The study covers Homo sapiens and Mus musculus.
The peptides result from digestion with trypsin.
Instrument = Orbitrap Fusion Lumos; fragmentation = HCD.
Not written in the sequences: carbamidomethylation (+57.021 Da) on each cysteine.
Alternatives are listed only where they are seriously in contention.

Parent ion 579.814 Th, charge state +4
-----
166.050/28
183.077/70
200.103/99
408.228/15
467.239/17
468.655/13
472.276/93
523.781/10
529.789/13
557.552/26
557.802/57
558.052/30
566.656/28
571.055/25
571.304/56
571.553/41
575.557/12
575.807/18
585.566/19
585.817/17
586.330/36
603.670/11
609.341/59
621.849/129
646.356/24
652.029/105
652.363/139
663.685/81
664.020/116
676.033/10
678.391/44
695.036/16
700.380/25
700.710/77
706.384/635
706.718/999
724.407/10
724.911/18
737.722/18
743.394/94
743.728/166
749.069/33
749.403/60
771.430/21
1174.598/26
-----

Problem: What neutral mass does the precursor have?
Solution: 2315.227 Da, from (m/z − 1.00728) × 4.

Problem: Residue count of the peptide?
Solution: 19 residues long.

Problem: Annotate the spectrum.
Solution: y8^2 (472.276), y9^2 +D (529.789), y10^2 +I (586.330), y11^2 +A (621.849), y12^2 +L (678.391), y13^2 +W (771.430), y14^3 +R (566.656), y15^3 +Q (609.341), y16^3 +Q (652.029), y17^3 +Y (706.384), y18^3 +Q (749.069), b2 +AQ (200.103), b2-17 (183.077), parent-17^4 (575.557), parent-17^4 iso1 (575.807), y16^3 iso1 (652.363), y17^3 iso1 (706.718), y18^3 iso1 (749.403)

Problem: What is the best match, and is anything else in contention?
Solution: AQYQQRWLAIDANARREVK - confident

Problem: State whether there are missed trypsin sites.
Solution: The number of missed sites is 3: after R6, R15 and R16.